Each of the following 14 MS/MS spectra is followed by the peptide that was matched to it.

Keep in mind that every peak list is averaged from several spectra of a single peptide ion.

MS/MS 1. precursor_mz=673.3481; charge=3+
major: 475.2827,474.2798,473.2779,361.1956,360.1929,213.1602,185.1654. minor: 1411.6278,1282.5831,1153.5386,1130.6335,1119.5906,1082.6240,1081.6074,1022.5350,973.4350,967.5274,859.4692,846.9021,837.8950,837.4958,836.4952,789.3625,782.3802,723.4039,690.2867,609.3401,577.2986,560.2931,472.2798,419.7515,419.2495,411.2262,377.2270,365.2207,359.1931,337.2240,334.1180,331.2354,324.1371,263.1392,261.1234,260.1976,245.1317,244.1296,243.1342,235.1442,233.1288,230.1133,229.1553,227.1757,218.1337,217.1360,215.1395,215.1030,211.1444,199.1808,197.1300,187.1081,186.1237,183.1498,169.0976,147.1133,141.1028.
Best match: VLLPAIESC[Glutathione]INTQALK (fairly confident, 90%)
Matched intensity: 14%
Ion assignments:
147.11 → y1+
260.20 → y2+
331.24 → y3+
1282.58 → y9+
1411.63 → y10+
846.90 → y13++
213.16 → b2+
837.90 → y13-H2O++
185.17 → a2+

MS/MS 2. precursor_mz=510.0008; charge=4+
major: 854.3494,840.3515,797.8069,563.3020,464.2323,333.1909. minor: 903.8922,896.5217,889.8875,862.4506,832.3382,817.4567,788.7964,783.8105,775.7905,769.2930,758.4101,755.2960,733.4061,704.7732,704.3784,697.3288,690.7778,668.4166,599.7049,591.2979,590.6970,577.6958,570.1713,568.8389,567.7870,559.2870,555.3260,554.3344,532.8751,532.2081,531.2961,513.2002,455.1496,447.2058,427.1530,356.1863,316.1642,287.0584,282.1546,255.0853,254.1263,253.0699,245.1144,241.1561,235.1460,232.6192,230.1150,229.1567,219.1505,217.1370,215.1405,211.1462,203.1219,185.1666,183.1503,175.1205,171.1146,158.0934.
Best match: C[Carbamidomethyl]VDTSMGLTPLEGLVMGTR (fairly confident, 90%)
Matched intensity: 35%
Ion assignments:
175.12 → y1+
333.19 → y3+
464.23 → y4+
232.62 → y4++
563.30 → y5+
282.15 → y5++
733.41 → y7+
862.45 → y8+
158.09 → y1-NH3+
316.16 → y3-NH3+
447.21 → y4-NH3+

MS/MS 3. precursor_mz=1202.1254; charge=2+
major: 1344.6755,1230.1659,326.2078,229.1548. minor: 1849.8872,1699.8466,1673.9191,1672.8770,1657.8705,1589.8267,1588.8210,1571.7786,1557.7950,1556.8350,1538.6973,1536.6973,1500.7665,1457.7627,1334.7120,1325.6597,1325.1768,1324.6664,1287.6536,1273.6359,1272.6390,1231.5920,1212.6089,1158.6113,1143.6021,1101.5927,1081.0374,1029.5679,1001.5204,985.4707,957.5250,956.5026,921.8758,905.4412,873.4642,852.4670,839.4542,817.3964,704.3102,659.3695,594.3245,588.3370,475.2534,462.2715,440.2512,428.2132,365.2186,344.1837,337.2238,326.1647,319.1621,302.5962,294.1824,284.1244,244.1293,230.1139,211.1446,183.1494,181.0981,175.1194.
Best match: LSVPTIC[Dioxidation]TVIGEGGSGGALAIGVGDK (fairly confident, 90%)
Matched intensity: 24%
Ion assignments:
319.16 → y3+
475.25 → y5+
588.34 → y6+
659.37 → y7+
1101.59 → y13+
1158.61 → y14+
1287.65 → y15+
1344.68 → y16+
1457.76 → y17+
1556.84 → y18+
1657.87 → y19+
244.13 → y2-H2O+

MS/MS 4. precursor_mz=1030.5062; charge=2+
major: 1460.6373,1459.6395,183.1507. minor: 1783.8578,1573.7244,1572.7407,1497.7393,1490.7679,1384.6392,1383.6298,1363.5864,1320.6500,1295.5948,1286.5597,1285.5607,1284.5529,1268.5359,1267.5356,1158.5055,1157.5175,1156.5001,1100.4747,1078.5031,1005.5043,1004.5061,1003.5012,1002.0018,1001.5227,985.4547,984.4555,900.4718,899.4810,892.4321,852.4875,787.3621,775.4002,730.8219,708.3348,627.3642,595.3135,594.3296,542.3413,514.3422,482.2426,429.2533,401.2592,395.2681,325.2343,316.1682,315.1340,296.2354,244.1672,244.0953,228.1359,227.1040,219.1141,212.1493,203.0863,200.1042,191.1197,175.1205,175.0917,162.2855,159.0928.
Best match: AFPIIPC[Carbamidomethyl]NLC[Dioxidation]GSQPNLQR (fairly confident, 90%)
Matched intensity: 14%
Ion assignments:
175.12 → y1+
627.36 → y5+
899.48 → y8+
219.11 → b2+
316.17 → b3+
429.25 → b4+
542.34 → b5+
191.12 → a2+
401.26 → a4+
514.34 → a5+
900.47 → y8+ isotope

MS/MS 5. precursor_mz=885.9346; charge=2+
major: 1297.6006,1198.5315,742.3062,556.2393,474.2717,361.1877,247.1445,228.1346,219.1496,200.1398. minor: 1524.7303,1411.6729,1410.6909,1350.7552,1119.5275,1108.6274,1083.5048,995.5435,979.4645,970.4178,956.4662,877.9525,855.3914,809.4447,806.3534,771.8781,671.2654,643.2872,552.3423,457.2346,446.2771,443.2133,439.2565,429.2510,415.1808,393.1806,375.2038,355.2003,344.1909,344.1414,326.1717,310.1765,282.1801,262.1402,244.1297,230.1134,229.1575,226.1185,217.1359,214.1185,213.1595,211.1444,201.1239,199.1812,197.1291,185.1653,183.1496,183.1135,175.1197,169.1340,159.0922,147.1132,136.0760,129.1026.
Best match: FVNLVDLN[Deamidated]IADYMDK (confident, 99%)
Matched intensity: 76%
Ion assignments:
147.11 → y1+
262.14 → y2+
393.18 → y3+
556.24 → y4+
671.27 → y5+
742.31 → y6+
855.39 → y7+
970.42 → y8+
1083.50 → y9+
1198.53 → y10+
1297.60 → y11+
1410.69 → y12+
1524.73 → y13+
247.14 → b2+
361.19 → b3+
474.27 → b4+
129.10 → y1-H2O+
244.13 → y2-H2O+
219.15 → a2+
446.28 → a4+
185.17 → int. LV-CO
200.14 → int. NL-CO
213.16 → int. LV
214.12 → int. VN
228.13 → int. NL
344.14 → int. DLN[Deamidated]
415.18 → int. N[Deamidated]IAD
443.21 → int. VDLN[Deamidated]
457.23 → int. DLN[Deamidated]I
136.08 → immonium Y
1411.67 → y12+ isotope

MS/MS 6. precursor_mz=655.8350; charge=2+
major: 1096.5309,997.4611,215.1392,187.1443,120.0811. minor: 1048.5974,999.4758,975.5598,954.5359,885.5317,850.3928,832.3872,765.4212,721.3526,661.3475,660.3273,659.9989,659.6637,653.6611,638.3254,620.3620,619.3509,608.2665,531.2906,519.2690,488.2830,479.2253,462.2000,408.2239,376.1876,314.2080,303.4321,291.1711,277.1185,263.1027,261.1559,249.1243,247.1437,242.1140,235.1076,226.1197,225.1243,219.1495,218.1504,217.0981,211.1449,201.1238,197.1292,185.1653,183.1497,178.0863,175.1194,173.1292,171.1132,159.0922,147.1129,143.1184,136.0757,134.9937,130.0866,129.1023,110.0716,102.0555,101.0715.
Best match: TLVFELEW[Dioxidation]NK (confident, 99%)
Matched intensity: 66%
Ion assignments:
147.11 → y1+
261.16 → y2+
479.23 → y3+
608.27 → y4+
721.35 → y5+
850.39 → y6+
997.46 → y7+
1096.53 → y8+
215.14 → b2+
314.21 → b3+
129.10 → y1-H2O+
130.09 → y1-NH3+
462.20 → y3-NH3+
832.39 → y6-H2O+
197.13 → b2-H2O+
187.14 → a2+
219.15 → int. VF-CO
247.14 → int. VF
249.12 → int. FE-CO
277.12 → int. FE
376.19 → int. VFE
102.06 → immonium E
120.08 → immonium F
159.09 → immonium W

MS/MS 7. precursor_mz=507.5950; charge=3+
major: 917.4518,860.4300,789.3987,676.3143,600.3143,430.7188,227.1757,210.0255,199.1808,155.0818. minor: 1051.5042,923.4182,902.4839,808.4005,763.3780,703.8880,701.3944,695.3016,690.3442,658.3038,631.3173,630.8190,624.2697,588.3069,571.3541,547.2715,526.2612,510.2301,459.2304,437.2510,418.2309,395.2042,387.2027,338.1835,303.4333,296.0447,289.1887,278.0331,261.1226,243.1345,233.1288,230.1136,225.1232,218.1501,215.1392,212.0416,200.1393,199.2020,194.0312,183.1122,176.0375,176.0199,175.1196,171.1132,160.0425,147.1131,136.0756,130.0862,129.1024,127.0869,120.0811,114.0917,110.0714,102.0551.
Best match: [Acetyl]-VTQVKDLANDGYR (confident, 99%)
Matched intensity: 16%
Ion assignments:
175.12 → y1+
338.18 → y2+
395.20 → y3+
510.23 → y4+
624.27 → y5+
695.30 → y6+
808.40 → y7+
923.42 → y8+
1051.50 → y9+
526.26 → y9++
690.34 → y12++
243.13 → b2+
630.82 → y11-H2O++
631.32 → y11-NH3++
225.12 → b2-H2O+
114.09 → a1+
215.14 → a2+
136.08 → immonium Y

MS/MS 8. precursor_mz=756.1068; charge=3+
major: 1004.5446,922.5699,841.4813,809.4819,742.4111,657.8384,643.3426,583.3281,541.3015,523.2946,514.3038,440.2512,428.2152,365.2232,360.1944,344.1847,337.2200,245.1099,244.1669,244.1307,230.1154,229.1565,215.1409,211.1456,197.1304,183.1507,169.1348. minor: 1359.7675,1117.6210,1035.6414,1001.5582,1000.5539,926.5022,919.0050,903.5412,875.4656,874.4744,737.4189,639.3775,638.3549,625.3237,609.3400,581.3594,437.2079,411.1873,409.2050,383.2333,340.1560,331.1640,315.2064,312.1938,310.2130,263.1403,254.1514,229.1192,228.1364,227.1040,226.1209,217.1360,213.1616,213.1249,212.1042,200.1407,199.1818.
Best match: ALPVGT[Carbamyl]LLVELIYVVEAQAPK (fairly confident, 90%)
Matched intensity: 15%
Ion assignments:
244.17 → y2+
315.21 → y3+
514.30 → y5+
643.34 → y6+
742.41 → y7+
841.48 → y8+
1004.54 → y9+
1117.62 → y10+
1359.77 → y12+

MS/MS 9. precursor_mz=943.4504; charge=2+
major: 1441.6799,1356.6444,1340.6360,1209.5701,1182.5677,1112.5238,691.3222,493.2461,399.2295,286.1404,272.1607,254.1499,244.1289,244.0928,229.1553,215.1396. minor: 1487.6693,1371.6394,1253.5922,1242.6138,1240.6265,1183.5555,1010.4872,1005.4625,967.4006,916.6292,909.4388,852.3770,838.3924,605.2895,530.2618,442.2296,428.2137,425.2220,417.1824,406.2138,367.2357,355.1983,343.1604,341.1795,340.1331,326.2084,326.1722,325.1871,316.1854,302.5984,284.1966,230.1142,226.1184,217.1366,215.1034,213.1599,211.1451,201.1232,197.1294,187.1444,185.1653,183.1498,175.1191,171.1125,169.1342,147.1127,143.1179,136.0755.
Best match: DVALMFPGSGSQYVGMAR (fairly confident, 90%)
Matched intensity: 24%
Ion assignments:
175.12 → y1+
1112.52 → y11+
1209.57 → y12+
605.29 → y12++
1356.64 → y13+
1487.67 → y14+
215.10 → b2+
286.14 → b3+
399.23 → b4+
530.26 → b5+
284.20 → int. VAL
136.08 → immonium Y

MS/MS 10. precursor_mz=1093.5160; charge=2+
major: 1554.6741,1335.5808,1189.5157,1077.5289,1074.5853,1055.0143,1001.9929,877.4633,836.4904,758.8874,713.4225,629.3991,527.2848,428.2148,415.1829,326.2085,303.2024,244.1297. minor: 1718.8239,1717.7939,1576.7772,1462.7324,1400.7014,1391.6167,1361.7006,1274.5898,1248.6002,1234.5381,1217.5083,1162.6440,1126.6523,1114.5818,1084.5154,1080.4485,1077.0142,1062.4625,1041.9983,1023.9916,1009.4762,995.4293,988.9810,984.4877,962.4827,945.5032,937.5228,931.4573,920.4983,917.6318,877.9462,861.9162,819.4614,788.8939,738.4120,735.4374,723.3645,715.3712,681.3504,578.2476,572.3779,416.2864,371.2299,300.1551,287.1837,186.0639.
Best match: ADIDYNTSE[Dioxidation]AHTTYGVIGVK (confident, 99%)
Matched intensity: 19%
Ion assignments:
303.20 → y3+
416.29 → y4+
572.38 → y6+
735.44 → y7+
836.49 → y8+
937.52 → y9+
1074.59 → y10+
300.16 → b3+
415.18 → b4+
578.25 → b5+
819.46 → y8-NH3+
920.50 → y9-NH3+
1084.52 → precursor-H2O++

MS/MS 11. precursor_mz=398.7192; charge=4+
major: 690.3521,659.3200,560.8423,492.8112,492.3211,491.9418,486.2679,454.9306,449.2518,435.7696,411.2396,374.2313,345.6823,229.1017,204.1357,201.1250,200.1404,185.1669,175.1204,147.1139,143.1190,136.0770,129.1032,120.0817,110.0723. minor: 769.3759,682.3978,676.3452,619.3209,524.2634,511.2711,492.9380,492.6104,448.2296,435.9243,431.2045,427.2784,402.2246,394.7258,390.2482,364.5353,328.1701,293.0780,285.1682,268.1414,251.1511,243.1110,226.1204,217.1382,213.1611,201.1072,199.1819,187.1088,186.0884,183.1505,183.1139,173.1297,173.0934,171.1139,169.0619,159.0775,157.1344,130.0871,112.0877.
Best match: QRYLDLIANDKSR (confident, 99%)
Matched intensity: 18%
Ion assignments:
175.12 → y1+
390.25 → y3+
619.32 → y5+
690.35 → y6+
345.68 → y6++
402.22 → y7++
285.17 → b2+
448.23 → b3+
676.35 → b5+
268.14 → b2-NH3+
431.20 → b3-NH3+
659.32 → b5-NH3+
112.09 → immonium R-NH3
136.08 → immonium Y

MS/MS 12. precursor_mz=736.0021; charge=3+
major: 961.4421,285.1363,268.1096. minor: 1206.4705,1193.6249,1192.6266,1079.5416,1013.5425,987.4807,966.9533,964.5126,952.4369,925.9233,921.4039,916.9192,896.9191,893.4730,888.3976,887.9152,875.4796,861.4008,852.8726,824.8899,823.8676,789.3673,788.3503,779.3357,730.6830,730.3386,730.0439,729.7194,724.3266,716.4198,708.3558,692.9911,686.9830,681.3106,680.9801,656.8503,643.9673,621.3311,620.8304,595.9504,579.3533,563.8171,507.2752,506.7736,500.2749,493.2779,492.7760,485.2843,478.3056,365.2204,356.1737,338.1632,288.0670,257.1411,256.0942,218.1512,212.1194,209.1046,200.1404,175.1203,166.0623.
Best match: FHAGANVGC[Glutathione]GRDHTLFAK (fairly confident, 90%)
Matched intensity: 46%
Ion assignments:
218.15 → y2+
365.22 → y3+
478.31 → y4+
579.35 → y5+
716.42 → y6+
925.92 → y15++
961.44 → y16++
686.98 → y17+++
285.14 → b2+
356.17 → b3+
921.40 → b15++
200.14 → y2-H2O+
916.92 → y15-H2O++
952.44 → y16-H2O++
338.16 → b3-H2O+
257.14 → a2+
209.10 → int. HA

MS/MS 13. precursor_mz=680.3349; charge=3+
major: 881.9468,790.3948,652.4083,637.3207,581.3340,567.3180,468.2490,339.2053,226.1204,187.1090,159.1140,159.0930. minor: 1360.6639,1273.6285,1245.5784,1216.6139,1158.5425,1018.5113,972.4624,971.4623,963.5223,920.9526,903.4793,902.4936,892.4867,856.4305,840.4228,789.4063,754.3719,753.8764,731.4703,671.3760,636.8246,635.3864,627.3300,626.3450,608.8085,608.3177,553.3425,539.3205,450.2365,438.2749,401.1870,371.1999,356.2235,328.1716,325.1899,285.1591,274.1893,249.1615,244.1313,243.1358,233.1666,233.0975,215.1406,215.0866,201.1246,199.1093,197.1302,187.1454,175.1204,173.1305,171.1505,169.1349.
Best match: SVMTLFSGPTDIYSHQ[Deamidated]VR (confident, 99%)
Matched intensity: 24%
Ion assignments:
175.12 → y1+
274.19 → y2+
627.33 → y5+
790.39 → y6+
903.48 → y7+
1018.51 → y8+
1216.61 → y10+
608.81 → y10++
1273.63 → y11+
637.32 → y11++
1360.66 → y12+
754.37 → y13++
187.11 → b2+
401.19 → b4-H2O+
159.11 → a2+

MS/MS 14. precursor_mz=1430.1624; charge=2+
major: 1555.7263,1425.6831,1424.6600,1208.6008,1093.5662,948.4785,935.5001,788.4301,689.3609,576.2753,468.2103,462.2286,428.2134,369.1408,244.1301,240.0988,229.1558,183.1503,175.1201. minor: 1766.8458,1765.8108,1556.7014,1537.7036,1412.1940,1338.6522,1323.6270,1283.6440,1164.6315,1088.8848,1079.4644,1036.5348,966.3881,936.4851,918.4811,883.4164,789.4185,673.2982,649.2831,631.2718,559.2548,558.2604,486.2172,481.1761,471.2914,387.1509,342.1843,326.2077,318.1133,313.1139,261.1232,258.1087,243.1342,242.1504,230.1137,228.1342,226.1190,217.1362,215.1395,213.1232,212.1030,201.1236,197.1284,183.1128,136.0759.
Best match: EQEVYMGEIPLM[Oxidation]TDNGTFVINGTER (confident, 98%)
Matched intensity: 49%
Ion assignments:
175.12 → y1+
462.23 → y4+
576.28 → y5+
689.36 → y6+
788.43 → y7+
935.50 → y8+
1036.53 → y9+
1093.57 → y10+
258.11 → b2+
387.15 → b3+
486.22 → b4+
649.28 → b5+
966.39 → b8+
1079.46 → b9+
1537.70 → b13+
558.26 → y5-H2O+
559.25 → y5-NH3+
918.48 → y8-NH3+
240.10 → b2-H2O+
369.14 → b3-H2O+
468.21 → b4-H2O+
631.27 → b5-H2O+
230.11 → a2+
215.14 → int. EI-CO
228.13 → int. IN
243.13 → int. EI
261.12 → int. LM[Oxidation]
318.11 → int. MGE
481.18 → int. YMGE
136.08 → immonium Y

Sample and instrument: Source organism: Escherichia coli. Spectra were acquired by HCD fragmentation.